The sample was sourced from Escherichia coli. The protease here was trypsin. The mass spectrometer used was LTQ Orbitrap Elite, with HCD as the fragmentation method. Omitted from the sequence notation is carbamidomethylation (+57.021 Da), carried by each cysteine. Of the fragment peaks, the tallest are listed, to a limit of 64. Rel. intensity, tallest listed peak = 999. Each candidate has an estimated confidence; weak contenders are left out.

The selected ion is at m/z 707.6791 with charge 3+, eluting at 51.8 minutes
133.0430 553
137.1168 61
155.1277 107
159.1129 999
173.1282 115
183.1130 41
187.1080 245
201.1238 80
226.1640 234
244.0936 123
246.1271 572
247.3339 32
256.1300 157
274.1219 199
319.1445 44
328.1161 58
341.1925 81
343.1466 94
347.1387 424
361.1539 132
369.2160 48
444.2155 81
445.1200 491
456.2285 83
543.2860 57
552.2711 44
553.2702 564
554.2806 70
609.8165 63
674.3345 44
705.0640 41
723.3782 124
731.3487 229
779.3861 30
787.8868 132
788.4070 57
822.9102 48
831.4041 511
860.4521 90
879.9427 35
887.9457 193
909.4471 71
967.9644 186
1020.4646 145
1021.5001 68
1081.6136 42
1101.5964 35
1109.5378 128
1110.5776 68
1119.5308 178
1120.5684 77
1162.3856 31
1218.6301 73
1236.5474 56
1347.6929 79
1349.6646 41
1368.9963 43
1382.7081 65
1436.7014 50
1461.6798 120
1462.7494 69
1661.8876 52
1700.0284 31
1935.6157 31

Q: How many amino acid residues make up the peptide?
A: Residue count: 19.

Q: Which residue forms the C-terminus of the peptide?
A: The residue is lysine (K).

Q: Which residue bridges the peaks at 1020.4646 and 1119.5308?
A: Observed 99.0662, residue mass 99.0684, matched to valine (V).

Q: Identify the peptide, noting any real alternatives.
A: SVCISINEVVCHGIPDDAK[+8.0142] (confidence 99%)

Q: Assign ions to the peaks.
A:
133.04 → imm C(cam)
137.12 → y1-H2O
155.13 → y1
159.11 → a2
173.13 → int. IS-CO
183.11 → int. IS-H2O
187.11 → b2
201.12 → int. IS
226.16 → y2
244.09 → int. NE
246.13 → int. CI-CO
274.12 → int. CI
319.14 → a3
328.12 → int. PDD
341.19 → y3
343.15 → int. CIS-H2O
347.14 → b3
361.15 → int. CIS
553.27 → y5
609.82 → y11++
674.33 → y12++
723.38 → y7
731.35 → y13++
779.39 → y14-NH3++
787.89 → y14++
831.40 → y15++
860.45 → y8
887.95 → y16++
967.96 → y17++
1020.46 → y9
1119.53 → y10
1461.68 → y13

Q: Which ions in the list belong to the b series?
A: b2 and b3.

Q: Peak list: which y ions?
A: y1, y2, y3, y5, y7, y8, y9, y10, y11, y12, y13, y14, y15, y16 and y17.